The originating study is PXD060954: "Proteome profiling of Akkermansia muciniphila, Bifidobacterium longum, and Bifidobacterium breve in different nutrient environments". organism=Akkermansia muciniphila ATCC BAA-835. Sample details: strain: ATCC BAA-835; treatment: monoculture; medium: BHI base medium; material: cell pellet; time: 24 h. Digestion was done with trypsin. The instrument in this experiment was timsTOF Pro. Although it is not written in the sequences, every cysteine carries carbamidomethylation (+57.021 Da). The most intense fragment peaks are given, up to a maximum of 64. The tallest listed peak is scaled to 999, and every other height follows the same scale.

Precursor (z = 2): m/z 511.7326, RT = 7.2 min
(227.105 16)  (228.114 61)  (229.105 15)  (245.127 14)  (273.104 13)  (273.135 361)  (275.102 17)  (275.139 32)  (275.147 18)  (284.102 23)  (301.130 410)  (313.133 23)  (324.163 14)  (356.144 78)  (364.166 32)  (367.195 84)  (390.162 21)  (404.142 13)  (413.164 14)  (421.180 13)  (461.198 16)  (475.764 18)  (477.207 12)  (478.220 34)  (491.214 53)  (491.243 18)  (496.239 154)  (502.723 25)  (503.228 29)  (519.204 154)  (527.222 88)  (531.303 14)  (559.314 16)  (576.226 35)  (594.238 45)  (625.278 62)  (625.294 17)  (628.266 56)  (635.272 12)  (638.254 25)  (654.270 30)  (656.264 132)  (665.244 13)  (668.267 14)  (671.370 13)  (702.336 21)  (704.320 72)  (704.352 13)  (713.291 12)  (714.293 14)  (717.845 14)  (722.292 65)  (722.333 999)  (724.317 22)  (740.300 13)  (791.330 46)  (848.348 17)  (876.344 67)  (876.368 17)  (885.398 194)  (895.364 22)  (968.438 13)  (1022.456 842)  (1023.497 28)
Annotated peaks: y3 +YGK (367.195) | y4 +E (496.239) | y5 +E (625.278) | y6 +P (722.333) | y7 +Y (885.398) | b2 +HY (301.130) | b4 +PE (527.222) | b5 +E (656.264) | b7 +YG (876.344) | y6-18 (704.320) | b5-18 (638.254) | a2 (273.135) | a5 (628.266) | a7 (848.348) | prec-18^2 (502.723) | prec (1022.456) | int(PEE) (356.144) | int(YPE) (390.162) | int(YPEE) (519.204) | int(PEEYG) (576.226) | prec-18^2 isotope (503.228)
Rank 1: HYPEEYGK (99%)
Molecular formula: C47H63N11O15
Calculated mass: 1021.4505 Da
Matched intensity: 81%
Bonds covered: 6 of 7
Protein's organism: Akkermansia muciniphila
Neutral mass: 1021.451 Da
Residues whose order the peaks leave open: Y6-G7